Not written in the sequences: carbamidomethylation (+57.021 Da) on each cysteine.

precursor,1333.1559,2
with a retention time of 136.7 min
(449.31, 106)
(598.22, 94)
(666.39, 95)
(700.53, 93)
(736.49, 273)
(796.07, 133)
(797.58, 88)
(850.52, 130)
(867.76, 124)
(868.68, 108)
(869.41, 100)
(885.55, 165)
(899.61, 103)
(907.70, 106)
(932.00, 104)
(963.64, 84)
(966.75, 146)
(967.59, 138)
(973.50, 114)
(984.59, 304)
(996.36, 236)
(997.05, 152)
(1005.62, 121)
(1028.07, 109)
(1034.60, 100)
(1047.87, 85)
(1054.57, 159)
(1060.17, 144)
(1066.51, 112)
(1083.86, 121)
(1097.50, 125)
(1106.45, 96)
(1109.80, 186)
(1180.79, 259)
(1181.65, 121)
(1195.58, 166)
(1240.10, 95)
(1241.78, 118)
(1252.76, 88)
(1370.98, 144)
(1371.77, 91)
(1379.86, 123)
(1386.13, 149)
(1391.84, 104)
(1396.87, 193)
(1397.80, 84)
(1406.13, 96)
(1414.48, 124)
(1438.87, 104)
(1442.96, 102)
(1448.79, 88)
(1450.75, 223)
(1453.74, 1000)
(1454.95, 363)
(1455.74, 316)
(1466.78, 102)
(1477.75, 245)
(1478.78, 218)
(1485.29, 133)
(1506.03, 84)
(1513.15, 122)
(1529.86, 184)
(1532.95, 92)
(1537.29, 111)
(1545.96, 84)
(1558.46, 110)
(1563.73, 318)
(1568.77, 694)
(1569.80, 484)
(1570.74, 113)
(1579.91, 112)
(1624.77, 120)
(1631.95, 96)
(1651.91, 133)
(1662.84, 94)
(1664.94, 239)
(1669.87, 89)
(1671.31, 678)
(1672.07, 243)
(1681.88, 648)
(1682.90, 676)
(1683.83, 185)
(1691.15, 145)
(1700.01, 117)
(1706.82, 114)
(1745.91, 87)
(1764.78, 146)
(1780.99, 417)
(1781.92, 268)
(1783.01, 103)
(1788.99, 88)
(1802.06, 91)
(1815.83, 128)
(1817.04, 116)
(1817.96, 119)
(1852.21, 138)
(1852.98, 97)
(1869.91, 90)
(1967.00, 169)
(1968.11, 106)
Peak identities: 449.31 (y5) | 736.49 (y8 +SAE) | 1180.79 (y12) | 1396.87 (y14 +TD) | 1453.74 (y15 +G) | 1568.77 (y16 +D) | 1681.88 (y17 +L) | 1780.99 (y18 +V) | 700.53 (b7) | 885.55 (b9 +NA) | 984.59 (b10 +V) | 1669.87 (b17) | 1195.58 (b12-NH3) | 1252.76 (b13-NH3) | 1651.91 (b17-H2O) | 1241.78 (a13) | 1788.99 (a18) | 1181.65 (y12 isotope) | 1397.80 (y14 isotope) | 1569.80 (y16 isotope) | 1682.90 (y17 isotope) | 1781.92 (y18 isotope)
Peptide candidates: {"AEITDVANAVLDGTDALM(ox)LSAESASGK": "almost certain"}
PTMs: oxidation on M18 | Monoisotopic mass: 2664.2800 Da | Precursor mass error: +6.5 ppm | Backbone bonds with an ion: 10 of 26 | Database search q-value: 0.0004 | From protein: Pyruvate kinase (pykA, Q6MLB5) | Location: 293-319

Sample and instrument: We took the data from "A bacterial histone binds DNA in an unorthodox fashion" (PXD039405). Experimental condition: organism: Bdellovibrio bacteriovorus; material: cells; extract: sucrose gradient top fraction (soluble cytosolic proteins); method: LTQ Orbitrap Velos, CID, 120 min stepped gradient. Digestion enzyme: trypsin. The fragments were produced by CID. Low-resolution MS/MS; allow 0.5 m/z on fragment masses.